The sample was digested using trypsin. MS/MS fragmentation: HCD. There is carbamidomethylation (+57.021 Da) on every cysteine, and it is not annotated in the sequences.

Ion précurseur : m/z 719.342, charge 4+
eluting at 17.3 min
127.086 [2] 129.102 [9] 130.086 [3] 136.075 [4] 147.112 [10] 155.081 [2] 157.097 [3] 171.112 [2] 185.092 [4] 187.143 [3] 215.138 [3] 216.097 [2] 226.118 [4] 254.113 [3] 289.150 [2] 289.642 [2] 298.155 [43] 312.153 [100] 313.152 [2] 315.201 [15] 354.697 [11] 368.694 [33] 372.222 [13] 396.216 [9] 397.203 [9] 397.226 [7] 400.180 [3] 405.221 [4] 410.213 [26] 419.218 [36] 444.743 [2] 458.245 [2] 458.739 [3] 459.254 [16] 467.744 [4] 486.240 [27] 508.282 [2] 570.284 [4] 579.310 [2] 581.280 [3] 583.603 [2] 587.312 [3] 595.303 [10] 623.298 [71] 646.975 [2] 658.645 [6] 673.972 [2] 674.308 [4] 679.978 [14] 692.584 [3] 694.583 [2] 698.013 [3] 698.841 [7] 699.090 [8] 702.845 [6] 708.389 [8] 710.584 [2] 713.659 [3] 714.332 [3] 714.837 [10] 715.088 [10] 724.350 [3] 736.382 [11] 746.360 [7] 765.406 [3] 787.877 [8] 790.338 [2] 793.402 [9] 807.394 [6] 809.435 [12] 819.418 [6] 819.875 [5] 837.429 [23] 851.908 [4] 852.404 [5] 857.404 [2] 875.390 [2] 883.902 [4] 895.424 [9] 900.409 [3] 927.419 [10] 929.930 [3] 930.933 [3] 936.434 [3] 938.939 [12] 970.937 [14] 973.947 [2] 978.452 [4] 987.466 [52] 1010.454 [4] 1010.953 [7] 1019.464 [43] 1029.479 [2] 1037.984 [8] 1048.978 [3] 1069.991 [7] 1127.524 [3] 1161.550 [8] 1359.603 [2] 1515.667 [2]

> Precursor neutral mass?
Neutral mass = 4 × (m/z − 1.00728) = 2873.339 Da.

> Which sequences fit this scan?
RTNGGHLTPSSQM[Oxidation]SSRPQEGYQSGPAK
Match probability: 99%

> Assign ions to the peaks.
127.086 int(GP-CO)
129.102 y1-H2O
130.086 y1-NH3
136.075 imm Y
147.112 y1
155.081 int(GP)
157.097 int(PS-CO)
185.092 int(PS)
187.143 int(LT-CO)
215.138 int(LT)
216.097 int(TN)
226.118 int(PQ)
312.153 b6++
315.201 y3
368.694 b7++
372.222 y4
400.180 int(PSSQ)
410.213 b8-H2O++
419.218 b8++
458.245 a5
458.739 b9-H2O++
459.254 y5
467.744 b9++
486.240 b5
570.284 y6-NH3
581.280 y11++
587.312 y6
595.303 a6
623.298 b6
646.975 b18+++
679.978 y19+++
702.845 y13++
708.389 a7
713.659 y20+++
714.837 precursor-H2O++++
715.088 precursor-NH3++++
736.382 b7
746.360 y14++
787.877 y15-CH4SO++
807.394 y8
809.435 a8
819.418 b8-H2O
819.875 y15++
837.429 b8
851.908 y16-CH4SO++
852.404 y16-CH4SO++ M+1
857.404 b16++
875.390 y16-NH3++
883.902 y16++
895.424 y17-CH4SO++
927.419 y17++
936.434 y9
938.939 y18-CH4SO++
970.937 y18++
987.466 y19-CH4SO++
1010.454 y19-H2O++
1010.953 y19-NH3++
1019.464 y19++
1037.984 y20-CH4SO++
1069.991 y20++
1161.550 y11

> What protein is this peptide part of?
Protein Shroom4 (SHROOM4, Q9ULL8), residues 242 to 268.

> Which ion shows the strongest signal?
m/z 312.153 is identified as b6++, representing the first 6 residues (RTNGGH), charge 2+.

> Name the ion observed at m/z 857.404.
It is b16++ at m/z 857.404: the first 16 residues (RTNGGHLTPSSQMSSR), charge 2+.

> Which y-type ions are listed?
y1, y3, y4, y5, y6, y8, y9, y11, y13, y14, y15, y16, y17, y18, y19 and y20.